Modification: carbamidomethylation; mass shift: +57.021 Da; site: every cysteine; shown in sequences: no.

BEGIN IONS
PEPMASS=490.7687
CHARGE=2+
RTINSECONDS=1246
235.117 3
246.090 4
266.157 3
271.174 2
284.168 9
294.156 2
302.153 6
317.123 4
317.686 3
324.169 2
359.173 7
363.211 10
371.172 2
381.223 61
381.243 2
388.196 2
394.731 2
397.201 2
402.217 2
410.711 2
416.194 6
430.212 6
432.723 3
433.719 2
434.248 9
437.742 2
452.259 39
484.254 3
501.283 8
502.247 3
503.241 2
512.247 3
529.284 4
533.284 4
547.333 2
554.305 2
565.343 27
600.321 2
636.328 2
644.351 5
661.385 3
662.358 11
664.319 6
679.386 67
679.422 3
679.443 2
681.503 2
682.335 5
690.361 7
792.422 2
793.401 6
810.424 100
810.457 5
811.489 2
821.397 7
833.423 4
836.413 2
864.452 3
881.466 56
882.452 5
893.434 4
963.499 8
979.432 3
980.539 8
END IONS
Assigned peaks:
* 810.424 = y7
* 679.386 = y6
* 381.223 = y3
* 881.466 = y8
* 452.259 = y4
* 565.343 = y5
* 662.358 = y6-NH3
* 363.211 = y3-H2O
* 284.168 = y2
* 434.248 = y4-H2O
* 501.283 = a5
* 359.173 = internal MNL
* 793.401 = y7-NH3
* 430.212 = internal AMNL
* 302.153 = b3
* 416.194 = b4
* 529.284 = b5
* 246.090 = internal MN
* 432.723 = y8-NH3++
* 235.117 = internal PH
* 512.247 = b5-NH3
* 600.321 = b6
* 397.201 = y7-NH3++
Ranking: {"VAMNLAPHK": "99%"}
Modifications: none
Precursor error: -4.6 ppm
Backbone bonds with an ion: 7 of 8
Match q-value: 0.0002
Protein's organism: Caulobacter vibrioides
Precursor neutral mass: 979.523 Da
Termini: one end was not made by the enzyme

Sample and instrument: Species sampled: Caulobacter vibrioides NA1000. Conditions of this sample: strain: NA1000; medium: PYE. Proteins were cut into peptides with trypsin. Which instrument? timsTOF Pro.